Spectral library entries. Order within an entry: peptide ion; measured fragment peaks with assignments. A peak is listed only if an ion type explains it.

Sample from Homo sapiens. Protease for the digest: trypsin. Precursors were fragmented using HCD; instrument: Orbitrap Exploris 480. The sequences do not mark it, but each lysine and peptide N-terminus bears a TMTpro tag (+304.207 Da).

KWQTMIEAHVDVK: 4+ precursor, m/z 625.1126
{110.071, 100} = H immonium;{451.320, 32} = y(1);
{665.415, 23} = y(3);{305.215, 22} = cleaved tag;
{763.438, 19} = b(7) 2+;{642.375, 19} = b(5) 2+;
{576.854, 15} = b(4) 2+;{550.388, 15} = y(2);
{764.488, 10} = y(4);{698.917, 10} = b(6) 2+;
{798.957, 8} = b(8) 2+;{526.331, 6} = b(3) 2+;
{209.140, 5} = int HV-CO;{209.103, 5} = int AH;
{369.262, 5} = b(1) 2+;{237.135, 4} = int HV;
{181.109, 4} = int AH-CO;{159.092, 3} = W immonium;
{462.302, 3} = b(2) 2+;{901.545, 3} = y(5)
Match confidence: 0.99

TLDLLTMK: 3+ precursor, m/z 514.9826
{634.372, 100} = b(3);{451.320, 48} = y(1);
{747.456, 37} = b(4);{582.360, 25} = y(2);
{305.214, 19} = cleaved tag;{683.407, 13} = y(3);
{406.262, 10} = b(1);{519.346, 6} = b(2);
{719.461, 5} = a(4);{215.139, 5} = int LT;
{187.144, 3} = int LT-CO;{860.539, 2} = b(5);
{197.129, 2} = int LT-H2O
Match confidence: 0.99

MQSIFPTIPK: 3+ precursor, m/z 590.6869
{120.081, 100} = F immonium;{548.372, 60} = y(2);
{651.345, 35} = b(3);{451.320, 32} = y(1);
{305.214, 26} = cleaved tag;{764.429, 25} = b(4);
{436.254, 16} = b(1);{633.334, 16} = b(3)-H2O;
{911.495, 13} = b(5);{564.312, 10} = b(2);
{736.435, 8} = a(4);{274.690, 7} = y(2) 2+;
{623.350, 7} = a(3);{746.419, 5} = b(4)-H2O
Match confidence: 0.99

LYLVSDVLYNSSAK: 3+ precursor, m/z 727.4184
{694.446, 100} = b(3);{995.573, 71} = b(6);
{136.076, 62} = Y immonium;{451.320, 52} = y(1);
{581.362, 52} = b(2);{418.299, 31} = b(1);
{522.357, 28} = y(2);{793.515, 28} = b(4);
{609.389, 24} = y(3);{696.421, 20} = y(4);
{305.215, 18} = cleaved tag;{1094.642, 16} = b(7);
{810.466, 14} = y(5);{284.124, 12} = int VSD-H2O;
{775.500, 9} = b(4)-H2O;{203.066, 7} = int SD;
{793.440, 6} = y(5)-NH3;{202.082, 6} = int NS;
{390.304, 6} = a(1);{302.135, 6} = int VSD;
{187.108, 5} = int VS;{973.526, 5} = y(6);
{666.450, 5} = a(3);{880.549, 4} = b(5);
{169.097, 4} = int VS-H2O;{278.113, 4} = int YN;
{977.564, 4} = b(6)-H2O;{175.072, 3} = int SS;
{157.061, 3} = int SS-H2O;{1207.725, 3} = b(8)
Match confidence: 0.99

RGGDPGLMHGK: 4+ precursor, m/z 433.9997
{110.071, 100} = H immonium;{345.697, 33} = b(4) 2+;
{508.342, 21} = y(2);{422.734, 12} = b(6) 2+;
{305.215, 11} = cleaved tag;{451.320, 9} = y(1);
{690.386, 9} = b(4);{479.276, 8} = b(7) 2+;
{323.204, 6} = y(3) 2+;{844.459, 5} = b(6);
{645.400, 5} = y(3);{195.088, 4} = int HG;
{155.082, 4} = int PG;{929.549, 4} = a(7);
{673.359, 3} = b(4)-NH3;{957.543, 3} = b(7);
{268.166, 3} = int PGL;{167.093, 2} = int HG-CO;
{544.796, 2} = b(8) 2+;{112.087, 2} = R-NH3 immonium;
{827.434, 2} = b(6)-NH3;{269.107, 2} = int MH;
{279.179, 2} = b(3)-H2O 2+
Match confidence: 0.99